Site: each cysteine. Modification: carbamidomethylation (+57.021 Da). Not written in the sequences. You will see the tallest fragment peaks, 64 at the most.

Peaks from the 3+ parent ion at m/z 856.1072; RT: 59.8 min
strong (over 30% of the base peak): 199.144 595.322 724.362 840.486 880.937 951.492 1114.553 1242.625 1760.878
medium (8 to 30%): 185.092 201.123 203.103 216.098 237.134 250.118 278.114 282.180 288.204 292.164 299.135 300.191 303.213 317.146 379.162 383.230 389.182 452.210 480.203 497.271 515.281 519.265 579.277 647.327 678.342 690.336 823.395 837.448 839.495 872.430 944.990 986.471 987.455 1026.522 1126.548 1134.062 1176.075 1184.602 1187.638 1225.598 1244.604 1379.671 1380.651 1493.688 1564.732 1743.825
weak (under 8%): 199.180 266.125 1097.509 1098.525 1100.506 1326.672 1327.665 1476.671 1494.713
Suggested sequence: VVTTNYKPVANHQYNIEYERK (prob. 99%)
PTMs: none
Molecular formula: C115H176N32O35
Theoretical neutral mass: 2565.2976 Da
Share of listed intensity explained: 81%
Bonds covered: 15 of 20
Taxon: Homo sapiens
Explained peaks:
| m/z | ion |
|---|---|
| 199.14 | b2 |
| 1114.55 | y8 |
| 1242.63 | y9 |
| 951.49 | y7 |
| 880.94 | y14^2 |
| 1760.88 | y14 |
| 724.36 | y5 |
| 595.32 | y4 |
| 300.19 | b3 |
| 317.15 | int. TTN |
| 303.21 | y2 |
| 837.45 | y6 |
| 250.12 | int. NY-28 |
| 185.09 | int. TT-18 |
| 292.16 | int. YK |
| 383.23 | b4-18 |
| 216.10 | int. TN |
| 1184.60 | y19^2 |
| 1379.67 | y10 |
| 299.14 | int. TTN-18 |
| 278.11 | int. NY |
| 282.18 | b3-18 |
| 1026.52 | y16^2 |
| 944.99 | y15^2 |
| 872.43 | y14-17^2 |
| 1187.64 | b11 |
| 1225.60 | y9-17 |
| 647.33 | int. PVANHQ |
| 678.34 | b6 |
| 203.10 | int. TT |
| 379.16 | int. TNY |
| 1176.08 | y19-17^2 |
| 1134.06 | y18^2 |
| 1564.73 | y12 |
| 519.27 | int. PVANH |
| 201.12 | int. VT |
| 823.40 | y13-18^2 |
| 515.28 | b5 |
| 497.27 | b5-18 |
| 690.34 | y10^2 |
| 1743.83 | y14-17 |
| 1493.69 | y11 |
| 266.13 | int. HQ |
| 1097.51 | y8-17 |
| 1476.67 | y11-17 |

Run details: Sample: Homo sapiens. The sample: material: cell line; strain: OVCAR5. The protein sample was treated with trypsin for digestion. Fragmented by HCD.